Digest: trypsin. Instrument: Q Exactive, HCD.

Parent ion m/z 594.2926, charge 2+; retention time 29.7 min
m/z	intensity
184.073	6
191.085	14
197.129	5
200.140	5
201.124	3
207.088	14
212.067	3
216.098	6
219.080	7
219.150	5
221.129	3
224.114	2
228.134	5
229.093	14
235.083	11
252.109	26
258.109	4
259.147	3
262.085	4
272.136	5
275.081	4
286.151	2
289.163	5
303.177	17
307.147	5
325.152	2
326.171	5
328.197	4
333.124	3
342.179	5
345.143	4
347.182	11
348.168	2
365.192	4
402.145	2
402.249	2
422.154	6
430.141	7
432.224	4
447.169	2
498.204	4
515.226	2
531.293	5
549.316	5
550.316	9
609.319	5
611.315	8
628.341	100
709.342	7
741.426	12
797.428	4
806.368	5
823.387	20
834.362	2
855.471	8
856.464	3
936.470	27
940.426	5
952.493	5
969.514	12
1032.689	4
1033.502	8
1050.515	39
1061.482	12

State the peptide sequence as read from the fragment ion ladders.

The precursor has m/z 594.2926 and charge 2+, which gives a neutral mass of 1186.571 Da.

Reading from the C-terminal end, the y series starts at water plus a proton (19.018):
y2 303.177: +284.159 = a gap that may be Q + R (this step gives no order)
y3 432.224: +129.047 = E
y4 531.293: +99.069 = V
y5 628.341: +97.048 = P
y6 741.426: +113.085 = L/I
y7 855.471: +114.045 = N
y8 969.514: +114.043 = N
Between the last y ion and the whole peptide (MH+): 218.06 = a gap that may be A + M(+15.99), or M + S (this step gives no order)

b ladder, starting at 1.007 for a proton, read from the N-terminus:
b2 219.080: +218.073 = a gap that may be A + M(+15.99), or M + S (this step gives no order)
b3 333.124: +114.044 = N
b4 447.169: +114.045 = N

Sequence with mass gaps: {218.073}NNLPVE{284.159}. I and L are not distinguished.

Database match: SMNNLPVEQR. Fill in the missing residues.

Gap 218.073 -> SM (218.073)
Gap 284.159 -> QR (284.160)
Total: 1186.576 Da calculated, 1186.571 Da from the precursor.

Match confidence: high
Fragment assignments: 628.341 = y5, 303.177 = y2, 191.085 = a2, 969.514 = y8, 741.426 = y6, 611.315 = y5-NH3, 855.471 = y7, 219.080 = b2, 430.141 = b4-NH3, 952.493 = y8-NH3, 342.179 = internal NNL, 531.293 = y4, 326.171 = internal PVE, 432.224 = y3, 333.124 = b3, 286.151 = y2-NH3, 447.169 = b4
Probable second peptide in the scan: HNINC(+57.02)FINR (2+), giving 252.109 = b2, 289.163 = y2, 365.192 = b3, 402.249 = y3, 549.316 = y4, 823.387 = y6, 936.470 = y7, 1050.515 = y8